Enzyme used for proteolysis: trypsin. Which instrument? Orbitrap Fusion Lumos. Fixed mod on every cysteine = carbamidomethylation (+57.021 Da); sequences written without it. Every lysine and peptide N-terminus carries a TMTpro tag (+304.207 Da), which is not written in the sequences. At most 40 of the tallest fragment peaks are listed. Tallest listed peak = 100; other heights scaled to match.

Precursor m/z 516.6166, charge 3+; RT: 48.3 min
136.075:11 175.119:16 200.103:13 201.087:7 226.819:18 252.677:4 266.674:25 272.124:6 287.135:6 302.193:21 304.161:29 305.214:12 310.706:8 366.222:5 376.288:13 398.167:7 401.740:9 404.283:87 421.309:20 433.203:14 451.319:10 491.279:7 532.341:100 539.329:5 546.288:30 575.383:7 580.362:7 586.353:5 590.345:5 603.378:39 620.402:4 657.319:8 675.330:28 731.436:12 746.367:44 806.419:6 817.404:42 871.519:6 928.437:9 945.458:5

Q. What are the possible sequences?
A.
1. VQAQAAELEER (confident)

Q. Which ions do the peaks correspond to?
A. b2 = 532.341, b1 = 404.283, y6 = 746.367, y7 = 817.404, b3 = 603.378, y4 = 546.288, y2 = 304.161, y5 = 675.330, y1 = 175.119, y3 = 433.203, internal QA = 200.103, a1 = 376.288, cleaved tag = 305.214, b4 = 731.436, y8-NH3 = 928.437, y5-H2O = 657.319, internal AE = 201.087, a3 = 575.383, y2-NH3 = 287.135, internal AAE = 272.124, b3-NH3 = 586.353, y8 = 945.458